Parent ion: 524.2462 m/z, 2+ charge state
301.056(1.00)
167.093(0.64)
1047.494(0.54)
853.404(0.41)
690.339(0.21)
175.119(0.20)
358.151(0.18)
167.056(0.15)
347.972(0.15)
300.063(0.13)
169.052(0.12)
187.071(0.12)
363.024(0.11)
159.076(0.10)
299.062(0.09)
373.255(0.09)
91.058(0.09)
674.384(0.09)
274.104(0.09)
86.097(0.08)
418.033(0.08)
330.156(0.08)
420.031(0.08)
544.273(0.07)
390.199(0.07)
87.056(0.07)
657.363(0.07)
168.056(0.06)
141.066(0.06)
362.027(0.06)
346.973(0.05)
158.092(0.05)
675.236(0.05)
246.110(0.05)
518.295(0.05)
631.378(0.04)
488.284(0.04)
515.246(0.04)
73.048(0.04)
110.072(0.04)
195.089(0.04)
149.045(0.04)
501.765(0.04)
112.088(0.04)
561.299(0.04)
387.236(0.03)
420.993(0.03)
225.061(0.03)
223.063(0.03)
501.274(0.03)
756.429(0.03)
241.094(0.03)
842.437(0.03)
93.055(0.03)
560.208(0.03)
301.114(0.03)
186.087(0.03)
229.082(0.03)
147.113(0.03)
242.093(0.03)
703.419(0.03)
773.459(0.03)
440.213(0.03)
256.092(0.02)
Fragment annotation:
175.119: y1 +R
373.255: y3 +VV
488.284: y4 +D
690.339: y6 +SD
853.404: y7 +Y
358.151: b2 +H[+57.0215]Y
560.208: b4 +SD
675.236: b5 +D
158.092: y1-NH3
167.093: a1
330.156: a2
515.246: prec-H2O^2
110.072: imm. H
112.088: imm. R-NH3
Possible identities:
* H[+57.0215]YSDDVVR, more likely than not
* [+57.0215]-HYSDDVVR, less likely
Neutral mass: 1046.478 Da

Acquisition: Source species: Pseudomonas aeruginosa BWHPSA046. Proteolysis was carried out with trypsin. Acquisition was done on Q Exactive Plus. Processing: isotope clusters collapsed and converted to charge 1; other peaks left as measured.